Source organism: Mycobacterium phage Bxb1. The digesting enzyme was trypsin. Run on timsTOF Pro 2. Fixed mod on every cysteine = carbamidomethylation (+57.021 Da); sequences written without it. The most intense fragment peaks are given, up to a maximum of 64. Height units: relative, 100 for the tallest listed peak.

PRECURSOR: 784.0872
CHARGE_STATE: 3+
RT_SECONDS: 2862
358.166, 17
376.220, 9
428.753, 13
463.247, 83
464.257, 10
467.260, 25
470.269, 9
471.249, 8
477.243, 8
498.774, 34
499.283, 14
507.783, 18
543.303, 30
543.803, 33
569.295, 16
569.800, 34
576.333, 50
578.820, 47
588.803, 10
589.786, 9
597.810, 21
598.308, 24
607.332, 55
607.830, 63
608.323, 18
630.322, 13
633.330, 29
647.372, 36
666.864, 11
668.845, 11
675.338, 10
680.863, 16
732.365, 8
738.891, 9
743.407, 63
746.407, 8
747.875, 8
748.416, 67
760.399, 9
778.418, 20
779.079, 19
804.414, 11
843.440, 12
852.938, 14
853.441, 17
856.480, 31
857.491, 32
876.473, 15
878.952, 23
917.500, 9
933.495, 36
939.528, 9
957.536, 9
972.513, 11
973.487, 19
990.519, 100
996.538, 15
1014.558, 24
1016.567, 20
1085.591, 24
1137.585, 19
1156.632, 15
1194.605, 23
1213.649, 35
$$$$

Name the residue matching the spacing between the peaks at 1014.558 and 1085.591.
It works out to 71.033, which fits alanine (A) (residue mass 71.037).

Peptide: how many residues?
25 amino acid residues.

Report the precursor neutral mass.
2349.240 Da; that is (m/z − 1.00728) times 3.

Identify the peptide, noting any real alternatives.
APQGLYILTGAAGFGGQTAISTGAK
Certainty: 99%

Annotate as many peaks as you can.
990.519: y11
463.247: y5
748.416: y8
743.407: b7
576.333: y6
647.372: y7
933.495: y10
1213.649: b13
857.491: b8 13C
856.480: b8
633.330: y14(2+)
467.260: b5
598.308: y13(2+) 13C
1085.591: b11
1014.558: b10
1194.605: y13
597.810: y13(2+)
778.418: precursor-NH3(3+)
973.487: y11-NH3
1137.585: y12
569.295: y12(2+)
1156.632: b12
996.538: b10-H2O
876.473: y9
630.322: b6
804.414: y18(2+)
668.845: y15(2+)
972.513: y11-H2O
588.803: y13-H2O(2+)
939.528: b9-H2O
760.399: y24(3+)
376.220: y4
957.536: b9
747.875: y17(2+)